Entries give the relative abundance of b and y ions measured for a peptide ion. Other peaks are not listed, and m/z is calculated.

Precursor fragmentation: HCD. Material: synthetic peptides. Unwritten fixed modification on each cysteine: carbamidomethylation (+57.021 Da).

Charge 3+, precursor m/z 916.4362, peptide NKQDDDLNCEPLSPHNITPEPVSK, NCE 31
147.113, 18 y1
234.145, 89 y2
243.145, 41 b2
333.213, 7 y3
371.204, 28 b3
430.266, 100 y4
472.209, 3 b8^2+
486.231, 11 b4
552.225, 3 b9^2+
559.309, 3 y5
561.301, 25 y10^2+
601.258, 11 b5
609.828, 27 y11^2+
616.746, 3 b10^2+
653.344, 9 y12^2+
656.361, 57 y6
665.272, 2 b11^2+
709.886, 1 y13^2+
716.285, 12 b6
757.409, 37 y7
758.412, 43 y14^2+
822.933, 2 y15^2+
829.369, 11 b7
870.493, 13 y8
882.386, 10 b15^2+
902.949, 5 y16^2+
939.408, 8 b16^2+
943.412, 11 b8
959.970, 8 y17^2+
984.536, 23 y9
995.950, 5 b17^2+
1016.512, 6 y18^2+
1046.474, 5 b18^2+
1074.026, 4 y19^2+
1103.442, 3 b9
1121.595, 10 y10
1131.539, 5 y20^2+
1159.521, 10 b20^2+
1189.052, 6 y21^2+
1218.648, 37 y11
1232.485, 15 b10
1253.082, 4 y22^2+
1257.582, 2 b22^2+
1305.680, 12 y12
1418.764, 3 y13
1442.622, 4 b12
1515.817, 19 y14
1529.654, 5 b13
1644.859, 1 y15
1804.890, 2 y16

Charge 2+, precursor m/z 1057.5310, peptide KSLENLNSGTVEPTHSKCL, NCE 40
216.134, 72 b2
292.133, 100 y2
329.218, 19 b3
420.228, 46 y3
458.261, 47 b4
507.260, 43 y4
572.304, 24 b5
644.318, 73 y5
685.388, 24 b6
745.366, 17 y6
799.431, 11 b7
842.419, 82 y7
886.463, 5 b8
943.484, 5 b9
971.461, 9 y8
1044.532, 7 b10
1070.530, 7 y9
1143.600, 4 b11
1228.599, 6 y11
1272.643, 8 b12
1315.631, 9 y12

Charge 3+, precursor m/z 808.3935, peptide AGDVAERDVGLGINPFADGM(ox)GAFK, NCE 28
129.066, 1 b2
147.113, 7 y1
183.113, 2 y3^2+
244.093, 15 b3
294.181, 8 y2
343.161, 5 b4
414.198, 3 b5
422.240, 7 y4
457.222, 1 b9^2+
480.218, 5 y9^2+
485.733, 5 b10^2+
528.745, 100 y10^2+
542.275, 5 b11^2+
570.786, 31 b12^2+
585.766, 30 y11^2+
626.297, 21 y6
684.349, 11 b14^2+
699.342, 5 b7
727.361, 4 y14^2+
732.876, 3 b15^2+
741.324, 30 y7
812.361, 48 y8
814.369, 11 b8
899.442, 2 b18^2+
913.437, 21 b9
959.429, 23 y9
970.459, 20 b10
1005.491, 2 y19^2+
1041.010, 6 y20^2+
1056.482, 90 y10
1083.543, 29 b11
1090.544, 3 y21^2+
1140.564, 74 b12
1170.525, 25 y11
1253.648, 34 b13
1340.630, 5 y13
1367.691, 36 b14

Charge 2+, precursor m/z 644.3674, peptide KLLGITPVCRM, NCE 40
150.058, 3 y1
242.186, 22 b2
306.159, 8 y2
331.659, 5 y5^2+
355.270, 11 b3
412.292, 8 b4
466.190, 8 y3
525.376, 5 b5
565.258, 7 y4
662.311, 64 y5
763.359, 52 y6
876.443, 22 y7
933.464, 100 y8
1046.549, 98 y9
1159.633, 32 y10

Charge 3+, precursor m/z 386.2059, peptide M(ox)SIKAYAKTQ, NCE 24
147.076, 17 y1
224.132, 8 y4^2+
235.075, 10 b2
238.631, 2 b4^2+
248.124, 27 y2
274.149, 1 b5^2+
305.663, 15 y5^2+
348.159, 8 b3
355.681, 1 b6^2+
376.219, 46 y3
391.199, 1 b7^2+
405.229, 75 y7^2+
447.256, 100 y4
461.771, 37 y8^2+
476.254, 3 b4
505.287, 62 y9^2+
547.291, 7 b5
610.320, 31 y5
681.357, 35 y6
710.354, 1 b6
781.391, 1 b7
809.452, 5 y7

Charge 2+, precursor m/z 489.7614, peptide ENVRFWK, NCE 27
147.113, 74 y1
244.093, 22 b2
323.669, 1 b5^2+
333.192, 24 y2
343.161, 3 b3
368.219, 6 y5^2+
425.240, 49 y6^2+
480.261, 18 y3
499.262, 22 b4
636.362, 31 y4
646.331, 41 b5
735.430, 36 y5
832.410, 100 b6
849.473, 19 y6

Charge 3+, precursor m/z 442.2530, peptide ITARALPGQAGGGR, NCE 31
173.595, 1 y4^2+
175.119, 11 y1
209.114, 4 y5^2+
215.139, 10 b2
257.161, 3 b5^2+
289.162, 12 y3
313.703, 4 b6^2+
346.183, 95 y4
350.180, 23 y8^2+
362.229, 4 b7^2+
390.740, 4 b8^2+
417.220, 100 y5
442.277, 14 b4
454.769, 4 b9^2+
490.288, 3 b10^2+
513.314, 30 b5
545.279, 14 y6
555.810, 43 y12^2+
602.300, 37 y7
606.334, 72 y13^2+
626.398, 97 b6
699.353, 27 y8
780.473, 42 b8
883.474, 3 y10
908.531, 14 b9

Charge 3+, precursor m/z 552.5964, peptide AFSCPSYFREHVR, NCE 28
175.119, 2 y1
219.113, 10 b2
306.145, 2 b3
411.246, 1 y3
503.764, 1 y7^2+
595.807, 44 y9^2+
675.822, 17 y10^2+
719.338, 100 y11^2+
792.872, 5 y12^2+

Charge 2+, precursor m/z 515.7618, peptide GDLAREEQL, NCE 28
132.102, 100 y1
173.056, 21 b2
260.160, 8 y2
286.140, 26 b3
386.185, 17 b7^2+
429.738, 11 y7^2+
450.215, 27 b8^2+
513.278, 17 b5
642.321, 12 b6
674.347, 29 y5
745.384, 63 y6
771.363, 100 b7
858.468, 27 y7
899.422, 87 b8

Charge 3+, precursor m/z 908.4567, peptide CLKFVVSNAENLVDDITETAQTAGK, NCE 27
147.113, 11 y1
204.134, 14 y2
275.171, 8 y3
376.219, 12 y4
510.271, 8 b9^2+
510.272, 8 y10^2+
574.792, 11 b10^2+
575.315, 13 y6
631.814, 18 b11^2+
648.354, 9 b5
676.362, 17 y7
688.356, 47 b12^2+
747.422, 21 b6
805.405, 22 y8
906.453, 42 y9
909.459, 100 b16^2+
1019.534, 21 b9
1019.537, 21 y10
1134.564, 12 y11
1148.577, 8 b10
1249.591, 45 y12
1262.620, 9 b11
1348.659, 26 y13

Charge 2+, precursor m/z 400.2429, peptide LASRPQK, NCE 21
147.113, 24 y1
185.128, 45 b2
308.182, 9 y5^2+
327.190, 9 b6^2+
343.701, 24 y6^2+
372.224, 5 y3
428.262, 10 b4
615.357, 100 y5
653.373, 27 b6
686.394, 65 y6

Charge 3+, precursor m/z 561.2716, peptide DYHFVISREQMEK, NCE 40
147.113, 100 y1
416.156, 55 b3
510.761, 8 y8^2+
560.295, 18 y9^2+
563.225, 13 b4
574.280, 4 b9^2+
633.829, 20 y10^2+
638.309, 10 b10^2+
662.293, 6 b5
702.359, 5 y11^2+
907.430, 16 y7
1020.514, 19 y8
1119.583, 10 y9
1266.651, 6 y10